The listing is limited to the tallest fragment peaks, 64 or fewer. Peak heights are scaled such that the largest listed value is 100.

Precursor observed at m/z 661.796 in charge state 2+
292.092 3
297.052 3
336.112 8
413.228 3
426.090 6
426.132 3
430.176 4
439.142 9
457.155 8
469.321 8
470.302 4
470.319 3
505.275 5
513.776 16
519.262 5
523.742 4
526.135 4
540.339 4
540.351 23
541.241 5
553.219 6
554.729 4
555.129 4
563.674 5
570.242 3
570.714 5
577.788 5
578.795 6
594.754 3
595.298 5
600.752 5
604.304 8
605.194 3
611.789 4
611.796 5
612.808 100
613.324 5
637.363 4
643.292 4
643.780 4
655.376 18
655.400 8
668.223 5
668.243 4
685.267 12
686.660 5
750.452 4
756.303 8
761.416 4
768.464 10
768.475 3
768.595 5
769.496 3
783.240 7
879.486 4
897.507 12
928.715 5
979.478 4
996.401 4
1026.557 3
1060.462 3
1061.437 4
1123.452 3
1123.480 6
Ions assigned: b2 at 297.05 | b3 at 426.09 | b4-H3PO4 at 457.16 | y4 at 469.32 | y9^2 at 513.78 | y5 at 540.35 | b4 at 555.13 | b5-H3PO4 at 570.24 | parent-H3PO4^2 at 612.81 | y6-H2O at 637.36 | y6 at 655.38 | b5 at 668.22 | b6-H3PO4 at 685.27 | y7-H2O at 750.45 | b7-H3PO4 at 756.30 | y7 at 768.46 | b6 at 783.24 | y8-H2O at 879.49 | y8 at 897.51 | y9 at 1026.56 | b9-H2O at 1061.44
Likeliest peptide: S(ph)EEEIDAPKPK
Assignment confidence: 99%
Modified residues: phosphorylation on S1
Formula: C53H88N13O24P
Intensity explained: 57%
Backbone bonds with an ion: 6 of 10
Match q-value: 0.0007
Organism: Homo sapiens
Observed mass: 1321.577 Da
Cleavage: one end was not made by the enzyme

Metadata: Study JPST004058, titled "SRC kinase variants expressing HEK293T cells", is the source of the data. The sample was sourced from Homo sapiens. Recorded for this sample: strain: HEK293T; material: cell lysate; extract: TiO2 phosphopeptide enrichment. For digestion, trypsin was used.